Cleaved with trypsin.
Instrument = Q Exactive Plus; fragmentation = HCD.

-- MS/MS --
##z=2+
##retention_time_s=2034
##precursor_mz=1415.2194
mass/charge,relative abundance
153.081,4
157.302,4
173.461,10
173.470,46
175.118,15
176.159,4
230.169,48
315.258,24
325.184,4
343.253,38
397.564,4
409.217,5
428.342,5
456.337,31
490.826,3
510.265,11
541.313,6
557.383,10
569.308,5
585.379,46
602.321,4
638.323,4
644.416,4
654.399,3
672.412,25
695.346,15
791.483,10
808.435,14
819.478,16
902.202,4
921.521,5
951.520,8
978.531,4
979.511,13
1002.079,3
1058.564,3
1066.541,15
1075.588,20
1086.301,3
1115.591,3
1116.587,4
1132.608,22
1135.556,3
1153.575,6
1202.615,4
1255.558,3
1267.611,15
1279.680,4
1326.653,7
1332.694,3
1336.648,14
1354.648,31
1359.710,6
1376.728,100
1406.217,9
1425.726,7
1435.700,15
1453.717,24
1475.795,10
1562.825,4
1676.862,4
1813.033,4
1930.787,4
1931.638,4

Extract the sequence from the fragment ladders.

A neutral mass of 2828.424 Da follows from the precursor at m/z 1415.2194 with charge 2+.

The y ions, taken from the C-terminus, build up from water plus a proton (19.018):
y1 175.118: +156.100 = R
y3 409.217: +234.099 = maybe A + Y, or F + S, or H + P; order not shown
y4 510.265: +101.048 = T
y5 638.323: +128.058 = Q
y6 695.346: +57.023 = G
y7 808.435: +113.089 = L/I
y8 921.521: +113.086 = L/I
y9 978.531: +57.010 = G
y10 1075.588: +97.057 = P
y11 1132.608: +57.020 = G
y12 1279.680: +147.072 = F
y13 1376.728: +97.048 = P
y14 1475.795: +99.067 = V
y15 1562.825: +87.030 = S
y16 1676.862: +114.037 = N
From the last y ion to the whole peptide (MH+): 1152.57 = an unread stretch

Beginning at a proton (1.007), read the b ions from the N-terminus:
b1 343.253: +342.246 = L/I with the terminal +229.16
b2 456.337: +113.084 = L/I
b3 585.379: +129.042 = E
b4 672.412: +87.033 = S
b5 819.478: +147.066 = F
b6 979.511: +160.033 = C(+57.02)
b7 1066.541: +87.030 = S
b8 1153.575: +87.034 = S
b9 1267.611: +114.036 = N
b10 1354.648: +87.037 = S
b11 1453.717: +99.069 = V

Combined: (tmt)-LLESFC(cam)SSNSVPFGPGLLGQT[gap 234.099]R. These steps give only the mass of each gap. L = Leu or Ile.

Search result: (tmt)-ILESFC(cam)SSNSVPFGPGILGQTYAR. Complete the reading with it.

YA accounts for the 234.099 gap (calc. 234.100).
Whole peptide: calculated 2828.437 Da, measured 2828.424.

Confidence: 0.99
Fragment ions:
m/z 175.118: y1
m/z 409.217: y3
m/z 510.265: y4
m/z 638.323: y5
m/z 695.346: y6
m/z 808.435: y7
m/z 921.521: y8
m/z 978.531: y9
m/z 1075.588: y10
m/z 1132.608: y11
m/z 1279.680: y12
m/z 1376.728: y13
m/z 1475.795: y14
m/z 1562.825: y15
m/z 1676.862: y16
m/z 343.253: b1
m/z 456.337: b2
m/z 585.379: b3
m/z 672.412: b4
m/z 819.478: b5
m/z 979.511: b6
m/z 1066.541: b7
m/z 1153.575: b8
m/z 1267.611: b9
m/z 1354.648: b10
m/z 1453.717: b11
m/z 1058.564: y10-NH3
m/z 1115.591: y11-NH3
m/z 1359.710: y13-NH3
m/z 654.399: b4-H2O
m/z 1135.556: b8-H2O
m/z 1336.648: b10-H2O
m/z 1435.700: b11-H2O
m/z 315.258: a1
m/z 428.342: a2
m/z 557.383: a3
m/z 644.416: a4
m/z 791.483: a5
m/z 951.520: a6
m/z 1326.653: a10
m/z 1425.726: a11
m/z 1406.217: prec-H2O^2
m/z 325.184: internal GPGI
m/z 569.308: internal PFGPGI
m/z 230.169: whole tag
m/z 1116.587: y11-NH3 M+1